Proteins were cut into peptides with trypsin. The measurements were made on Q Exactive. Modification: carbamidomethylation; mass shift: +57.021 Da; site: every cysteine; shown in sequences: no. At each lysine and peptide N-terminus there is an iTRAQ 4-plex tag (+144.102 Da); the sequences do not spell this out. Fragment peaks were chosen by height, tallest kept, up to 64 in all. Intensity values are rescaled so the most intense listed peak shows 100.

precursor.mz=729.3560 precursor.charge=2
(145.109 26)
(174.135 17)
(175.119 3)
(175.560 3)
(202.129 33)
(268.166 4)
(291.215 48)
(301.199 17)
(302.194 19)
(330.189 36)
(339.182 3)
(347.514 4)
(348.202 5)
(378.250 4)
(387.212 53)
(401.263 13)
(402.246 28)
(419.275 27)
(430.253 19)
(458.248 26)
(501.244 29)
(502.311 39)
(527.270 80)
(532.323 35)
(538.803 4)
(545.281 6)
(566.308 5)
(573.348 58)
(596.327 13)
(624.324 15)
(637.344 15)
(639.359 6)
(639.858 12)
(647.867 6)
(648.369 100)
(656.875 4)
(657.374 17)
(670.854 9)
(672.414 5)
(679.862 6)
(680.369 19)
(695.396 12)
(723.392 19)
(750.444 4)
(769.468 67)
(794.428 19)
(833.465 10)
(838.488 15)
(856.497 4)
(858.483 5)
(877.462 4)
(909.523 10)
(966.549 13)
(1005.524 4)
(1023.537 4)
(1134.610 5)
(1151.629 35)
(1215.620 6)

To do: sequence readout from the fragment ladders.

Precursor: m/z 729.3560; charge: 2+; neutral mass: 1456.697 Da.

Reading from the C-terminal end, the y series starts at water plus a proton (19.018):
y1 291.215: +272.197 = K(+144.10)
y2 419.275: +128.060 = Q
y3 566.308: +147.033 = M(+15.99)
y4 637.344: +71.036 = A
y6 833.465: +196.121 = perhaps P + V (order unknown)
Taking the last y ion from MH+ leaves 624.24 = a gap, not read here

Start at 1.007 (a proton) and follow the b series from the N-terminus:
b1 202.129: +201.122 = G with the terminal +144.10
b2 330.189: +128.060 = Q
b3 387.212: +57.023 = G
b4 458.248: +71.036 = A

Joining the ladders at b 458.248 and y 833.465: 167.00 = S(+79.97)

Reading, N- to C-terminus: GQGAS(ph)[196.121 Da]AM(ox)QK (unresolved stretches are given as masses).

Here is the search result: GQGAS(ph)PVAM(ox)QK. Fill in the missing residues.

PV accounts for the 196.121 gap (calc. 196.121).
The peptide's calculated mass is 1456.699 Da.

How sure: secure
Explained peaks:
145.109 intact tag
174.135 a1+
202.129 b1+
268.166 int(PVA)
291.215 y1+
302.194 a2+
330.189 b2+
387.212 b3+
401.263 y2-H2O+
402.246 y2-NH3+
419.275 y2+
430.253 a4+
458.248 b4+
502.311 y3-CH4SO+
527.270 b5-H3PO4+
566.308 y3+
573.348 y4-CH4SO+
624.324 b6-H3PO4+
637.344 y4+
672.414 y5-CH4SO+
680.369 precursor-H3PO4++
723.392 b7-H3PO4+
769.468 y6-CH4SO+
794.428 b8-H3PO4+
833.465 y6+